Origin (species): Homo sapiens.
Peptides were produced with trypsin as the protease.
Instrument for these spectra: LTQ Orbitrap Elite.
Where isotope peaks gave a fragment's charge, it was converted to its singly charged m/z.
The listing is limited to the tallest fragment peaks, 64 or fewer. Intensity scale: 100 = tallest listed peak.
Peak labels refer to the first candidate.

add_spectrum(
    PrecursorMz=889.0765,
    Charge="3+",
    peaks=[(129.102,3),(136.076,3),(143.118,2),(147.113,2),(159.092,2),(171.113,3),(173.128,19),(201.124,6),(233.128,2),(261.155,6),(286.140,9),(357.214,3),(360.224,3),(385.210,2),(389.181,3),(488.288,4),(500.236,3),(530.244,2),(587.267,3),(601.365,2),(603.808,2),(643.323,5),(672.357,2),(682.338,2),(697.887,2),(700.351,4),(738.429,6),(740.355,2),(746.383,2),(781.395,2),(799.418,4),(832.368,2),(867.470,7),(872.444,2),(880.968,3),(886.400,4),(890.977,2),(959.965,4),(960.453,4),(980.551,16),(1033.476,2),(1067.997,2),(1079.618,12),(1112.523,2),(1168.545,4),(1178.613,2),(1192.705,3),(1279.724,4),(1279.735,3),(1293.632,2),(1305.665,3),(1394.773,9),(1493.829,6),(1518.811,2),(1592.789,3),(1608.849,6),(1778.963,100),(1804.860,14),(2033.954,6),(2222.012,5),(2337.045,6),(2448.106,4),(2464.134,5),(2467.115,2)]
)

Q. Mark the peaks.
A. [(173.128, "a2"), (1804.860, "y15"), (201.124, "b2"), (2033.954, "y17"), (2222.012, "y19"), (2448.106, "y21-NH3"), (1168.545, "y20 2+"), (959.965, "y16 2+"), (1592.789, "y13"), (129.102, "y1-H2O"), (1033.476, "y9"), (147.113, "y1"), (1067.997, "y18 2+"), (1293.632, "y11"), (781.395, "y7"), (740.355, "y12 2+"), (159.092, "immonium W")]

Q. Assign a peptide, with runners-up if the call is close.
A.
#1 SIENSTDNPDLWFLHDQNSSAFK, probability 0.99